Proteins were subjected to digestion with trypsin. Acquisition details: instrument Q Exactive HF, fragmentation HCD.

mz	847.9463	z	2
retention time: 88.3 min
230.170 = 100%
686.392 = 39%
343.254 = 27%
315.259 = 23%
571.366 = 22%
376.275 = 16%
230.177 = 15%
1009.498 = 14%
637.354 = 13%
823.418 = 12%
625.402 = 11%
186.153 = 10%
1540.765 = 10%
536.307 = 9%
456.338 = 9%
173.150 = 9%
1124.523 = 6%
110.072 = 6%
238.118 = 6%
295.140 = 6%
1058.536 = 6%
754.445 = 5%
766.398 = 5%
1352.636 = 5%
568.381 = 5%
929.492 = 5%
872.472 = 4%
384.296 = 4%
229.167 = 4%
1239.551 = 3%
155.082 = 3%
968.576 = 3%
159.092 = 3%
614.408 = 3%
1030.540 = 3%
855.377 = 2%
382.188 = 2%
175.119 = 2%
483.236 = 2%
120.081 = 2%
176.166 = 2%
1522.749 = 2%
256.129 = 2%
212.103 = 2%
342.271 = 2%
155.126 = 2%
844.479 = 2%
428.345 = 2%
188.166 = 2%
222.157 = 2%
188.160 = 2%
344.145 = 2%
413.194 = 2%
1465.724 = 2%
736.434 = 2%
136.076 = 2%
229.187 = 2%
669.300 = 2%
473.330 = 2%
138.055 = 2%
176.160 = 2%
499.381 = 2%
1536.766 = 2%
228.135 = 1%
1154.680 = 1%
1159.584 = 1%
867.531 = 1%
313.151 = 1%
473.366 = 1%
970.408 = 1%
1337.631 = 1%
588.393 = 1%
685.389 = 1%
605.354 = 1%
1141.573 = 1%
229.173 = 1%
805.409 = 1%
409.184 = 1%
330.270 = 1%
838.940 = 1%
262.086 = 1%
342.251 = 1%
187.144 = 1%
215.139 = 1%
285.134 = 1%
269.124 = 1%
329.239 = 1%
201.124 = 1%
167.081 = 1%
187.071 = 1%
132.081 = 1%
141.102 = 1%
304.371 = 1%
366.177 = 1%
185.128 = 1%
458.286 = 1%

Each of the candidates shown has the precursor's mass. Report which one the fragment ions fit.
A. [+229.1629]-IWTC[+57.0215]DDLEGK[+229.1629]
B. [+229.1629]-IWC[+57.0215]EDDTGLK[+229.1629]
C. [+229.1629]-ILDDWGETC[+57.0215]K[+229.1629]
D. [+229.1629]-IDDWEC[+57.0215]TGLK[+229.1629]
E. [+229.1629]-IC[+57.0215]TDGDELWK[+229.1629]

Result: C, [+229.1629]-ILDDWGETC[+57.0215]K[+229.1629]. Matches among the b and y ions: 3 for A, 3 for B, 17 for C, 4 for D and 3 for E.

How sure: almost certain, 99%
Assignments: {"159.092": "imm. W", "187.071": "int GE", "230.170": "intact tag", "262.086": "int TC[+57.0215]", "315.259": "a1", "343.254": "b1", "344.145": "int LDD", "376.275": "y1", "428.345": "a2", "456.338": "b2", "536.307": "y2", "571.366": "b3", "637.354": "y3", "686.392": "b4", "766.398": "y4", "805.409": "y5-H2O", "823.418": "y5", "838.940": "p-H2O++", "844.479": "a5", "872.472": "b5", "929.492": "b6", "1009.498": "y6", "1030.540": "a7", "1058.536": "b7", "1124.523": "y7", "1141.573": "b8-H2O", "1159.584": "b8", "1239.551": "y8", "1352.636": "y9"}